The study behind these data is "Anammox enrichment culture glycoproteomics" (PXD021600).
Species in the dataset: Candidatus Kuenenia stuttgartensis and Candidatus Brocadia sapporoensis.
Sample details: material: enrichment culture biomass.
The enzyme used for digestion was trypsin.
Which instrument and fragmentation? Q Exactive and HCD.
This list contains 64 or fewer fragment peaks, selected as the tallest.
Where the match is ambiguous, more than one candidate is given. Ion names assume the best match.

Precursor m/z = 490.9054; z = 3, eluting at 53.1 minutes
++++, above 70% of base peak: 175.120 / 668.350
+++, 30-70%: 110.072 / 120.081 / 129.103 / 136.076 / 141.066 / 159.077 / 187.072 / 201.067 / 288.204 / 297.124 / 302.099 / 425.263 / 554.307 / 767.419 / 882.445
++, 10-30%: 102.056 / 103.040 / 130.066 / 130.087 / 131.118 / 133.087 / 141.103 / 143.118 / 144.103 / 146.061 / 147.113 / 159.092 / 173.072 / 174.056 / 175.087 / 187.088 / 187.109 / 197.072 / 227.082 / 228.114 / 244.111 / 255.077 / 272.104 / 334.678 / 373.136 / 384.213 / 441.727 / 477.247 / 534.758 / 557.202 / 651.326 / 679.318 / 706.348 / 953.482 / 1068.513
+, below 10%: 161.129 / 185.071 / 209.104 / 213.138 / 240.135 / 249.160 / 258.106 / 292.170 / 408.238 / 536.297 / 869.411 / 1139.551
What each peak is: 668.350 y5+ | 175.120 y1+ | 187.072 internal AD | 425.263 y3+ | 110.072 imm H | 159.077 internal AD-CO | 767.419 y6+ | 288.204 y2+ | 882.445 y7+ | 554.307 y4+ | 302.099 internal DAD | 953.482 y8+ | 1068.513 y9+ | 651.326 y5-NH3+ | 373.136 internal ADAD | 384.213 y6++ | 679.318 y11++ | 441.727 y7++ | 477.247 y8++ | 334.678 y5++ | 102.056 imm E | 159.092 imm W | 534.758 y9++ | 536.297 y4-H2O+ | 408.238 y3-NH3+ | 1139.551 y10+ | 213.138 y3++
Interpretation: LW[Dioxidation]ADADVNEHLR
Assignment confidence: fairly high, 90%
Modifications: dioxidation on W2; Elemental formula: C63H95N19O22; Theoretical neutral mass: 1469.6899 Da; Error: +3.0 ppm; Intensity explained: 56%; Backbone bonds with an ion: 11 of 11; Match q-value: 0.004; Observed mass: 1469.694 Da; Residues whose order the peaks leave open: none